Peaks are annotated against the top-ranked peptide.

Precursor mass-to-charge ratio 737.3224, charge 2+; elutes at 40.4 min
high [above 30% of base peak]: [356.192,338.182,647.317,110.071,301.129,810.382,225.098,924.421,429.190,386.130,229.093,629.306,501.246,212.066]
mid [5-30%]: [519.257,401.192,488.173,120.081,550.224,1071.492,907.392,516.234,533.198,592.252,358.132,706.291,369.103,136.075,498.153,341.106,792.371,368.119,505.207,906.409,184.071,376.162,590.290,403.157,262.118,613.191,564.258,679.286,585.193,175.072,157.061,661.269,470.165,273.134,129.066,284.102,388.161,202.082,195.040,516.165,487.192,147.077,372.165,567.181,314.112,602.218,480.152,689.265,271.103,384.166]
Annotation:
356.192 → y3
519.257 → y4
590.290 → y5
647.317 → y6
810.382 → y7
924.421 → y8
1071.492 → y9
175.072 → b2
403.157 → b4
550.224 → b5
338.182 → y3-H2O
501.246 → y4-H2O
629.306 → y6-H2O
792.371 → y7-H2O
906.409 → y8-H2O
907.392 → y8-NH3
157.061 → b2-H2O
271.103 → b3-H2O
386.130 → b4-NH3
533.198 → b5-NH3
147.077 → a2
129.066 → int. GA
184.071 → int. SN-H2O
202.082 → int. SN
225.098 → int. HS
229.093 → int. NN
262.118 → int. NF
273.134 → int. YH-CO
301.129 → int. YH
372.165 → int. AYH
376.162 → int. NNF
388.161 → int. YHS
429.190 → int. GAYH
110.071 → imm(H)
120.081 → imm(F)
136.075 → imm(Y)
Possible sequences:
  SSNNFNYGAYHSL, confident
Mods: none
Calculated monoisotopic mass: 1472.6321 Da
Intensity explained: 71%
Protein match: Carboxypeptidase A4 (CPA4, Q9UI42)
Location: 114-126
Organism: Homo sapiens
Observed mass: 1472.630 Da

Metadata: The sample originates from Homo sapiens. Fragmentation was carried out by HCD.